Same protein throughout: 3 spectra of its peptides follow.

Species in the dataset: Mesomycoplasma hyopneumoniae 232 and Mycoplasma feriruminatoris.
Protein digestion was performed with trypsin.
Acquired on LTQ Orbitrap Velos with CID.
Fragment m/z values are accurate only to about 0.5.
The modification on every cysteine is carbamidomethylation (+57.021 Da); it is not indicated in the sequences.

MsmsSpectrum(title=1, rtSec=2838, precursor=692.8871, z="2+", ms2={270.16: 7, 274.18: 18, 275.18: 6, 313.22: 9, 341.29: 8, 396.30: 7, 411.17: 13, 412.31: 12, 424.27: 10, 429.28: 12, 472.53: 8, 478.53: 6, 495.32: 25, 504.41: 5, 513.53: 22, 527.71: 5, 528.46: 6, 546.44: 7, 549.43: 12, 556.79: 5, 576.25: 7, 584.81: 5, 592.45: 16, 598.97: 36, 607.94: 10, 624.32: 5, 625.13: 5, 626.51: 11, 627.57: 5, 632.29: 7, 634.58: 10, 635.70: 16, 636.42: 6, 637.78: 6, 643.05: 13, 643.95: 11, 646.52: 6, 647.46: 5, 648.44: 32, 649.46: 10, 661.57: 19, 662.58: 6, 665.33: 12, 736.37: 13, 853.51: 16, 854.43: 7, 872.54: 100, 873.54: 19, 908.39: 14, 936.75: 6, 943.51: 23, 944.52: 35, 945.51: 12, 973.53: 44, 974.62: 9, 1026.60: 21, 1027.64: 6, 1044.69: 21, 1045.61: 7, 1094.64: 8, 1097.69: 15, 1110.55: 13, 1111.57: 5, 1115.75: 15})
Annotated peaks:
y4 504.41
y8 872.54
y9 +T 973.53
y10 +A 1044.69
y11 +A 1115.75
y12++ +V 607.94
b3 +VAV 270.16
b4 +A 341.29
b6 +AT 513.53
y10-H2O 1026.60
y11-H2O 1097.69
y12-H2O++ 598.97
b6-H2O 495.32
b7-H2O 592.45
a4 313.22
y8 isotope 873.54
y9 isotope 974.62
y10 isotope 1045.61
Sequence: VAVAATPVATEEVK, almost certain, 99%

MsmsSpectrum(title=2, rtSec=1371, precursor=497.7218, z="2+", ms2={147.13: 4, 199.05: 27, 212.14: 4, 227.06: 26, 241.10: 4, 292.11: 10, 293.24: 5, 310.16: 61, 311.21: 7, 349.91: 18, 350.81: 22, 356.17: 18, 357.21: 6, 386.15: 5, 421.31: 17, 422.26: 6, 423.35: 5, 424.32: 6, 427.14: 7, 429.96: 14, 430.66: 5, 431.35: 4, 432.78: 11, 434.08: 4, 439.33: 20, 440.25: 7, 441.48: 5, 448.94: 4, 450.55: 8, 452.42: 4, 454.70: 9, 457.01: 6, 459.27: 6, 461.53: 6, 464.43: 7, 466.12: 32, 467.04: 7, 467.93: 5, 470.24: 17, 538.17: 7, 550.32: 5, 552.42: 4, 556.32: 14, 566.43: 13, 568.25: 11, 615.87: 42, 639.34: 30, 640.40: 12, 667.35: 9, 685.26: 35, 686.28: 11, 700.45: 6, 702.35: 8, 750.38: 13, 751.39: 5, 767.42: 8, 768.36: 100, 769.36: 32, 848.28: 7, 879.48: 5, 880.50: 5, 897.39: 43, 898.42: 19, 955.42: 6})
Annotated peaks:
y1 +K 147.13
y2 +Y 310.16
y3 +E 439.33
y4 +E 568.25
y5 +A 639.34
y6 +E 768.36
y7 +E 897.39
b2 +PE 227.06
b3 +E 356.17
b4 +A 427.14
b5 +E 556.32
b6 +E 685.26
b7 +Y 848.28
y2-H2O 292.11
y3-H2O 421.31
y4-H2O 550.32
y6-H2O 750.38
y7-H2O 879.48
b5-H2O 538.17
b6-H2O 667.35
a2 199.05
b3 isotope 357.21
y3 isotope 440.25
y5 isotope 640.40
b6 isotope 686.28
y6 isotope 769.36
y7 isotope 898.42
Sequence: PEEAEEYK, almost certain, 99%

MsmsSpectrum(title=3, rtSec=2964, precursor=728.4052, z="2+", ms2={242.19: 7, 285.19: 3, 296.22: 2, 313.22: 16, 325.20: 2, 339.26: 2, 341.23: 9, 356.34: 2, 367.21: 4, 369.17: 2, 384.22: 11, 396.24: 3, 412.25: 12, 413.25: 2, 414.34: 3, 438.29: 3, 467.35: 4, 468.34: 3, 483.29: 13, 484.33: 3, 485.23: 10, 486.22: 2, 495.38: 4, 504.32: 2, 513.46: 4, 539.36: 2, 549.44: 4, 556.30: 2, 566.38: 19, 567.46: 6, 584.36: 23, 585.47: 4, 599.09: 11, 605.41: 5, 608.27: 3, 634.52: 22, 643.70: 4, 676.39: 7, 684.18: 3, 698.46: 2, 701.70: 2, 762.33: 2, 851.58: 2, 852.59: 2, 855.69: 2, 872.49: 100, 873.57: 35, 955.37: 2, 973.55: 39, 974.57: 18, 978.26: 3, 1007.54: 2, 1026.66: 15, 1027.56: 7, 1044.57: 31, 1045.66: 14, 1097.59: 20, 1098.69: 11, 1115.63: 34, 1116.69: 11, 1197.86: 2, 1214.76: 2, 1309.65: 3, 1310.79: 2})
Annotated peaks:
y4 504.32
y5 +T 605.41
y6 +A 676.39
y8 +PV 872.49
y9 +T 973.55
y10 +A 1044.57
y11 +A 1115.63
b3 +AVA 242.19
b4 +V 341.23
b5 +A 412.25
b6 +A 483.29
b7 +T 584.36
b10 +PVA 851.58
b14 1309.65
y10-H2O 1026.66
y11-H2O 1097.59
y12-H2O++ 599.09
y13-H2O++ 634.52
b7-H2O 566.38
a4 313.22
a5 384.22
b5 isotope 413.25
b6 isotope 484.33
b7-H2O isotope 567.46
b7 isotope 585.47
y8 isotope 873.57
y9 isotope 974.57
y10 isotope 1045.66
y11-H2O isotope 1098.69
y11 isotope 1116.69
b14 isotope 1310.79
Sequence: AVAVAATPVATEEVK, almost certain, 99%

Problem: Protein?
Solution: Large ribosomal subunit protein bL12 (rplL, Q5ZZS0, Mesomycoplasma hyopneumoniae).

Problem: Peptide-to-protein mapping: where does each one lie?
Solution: AVAVAATPVATEEVK (38-52), VAVAATPVATEEVK (39-52), PEEAEEYK (101-108).

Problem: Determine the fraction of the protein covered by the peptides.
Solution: The peptides cover 23 of the 121 residues, i.e. 19%.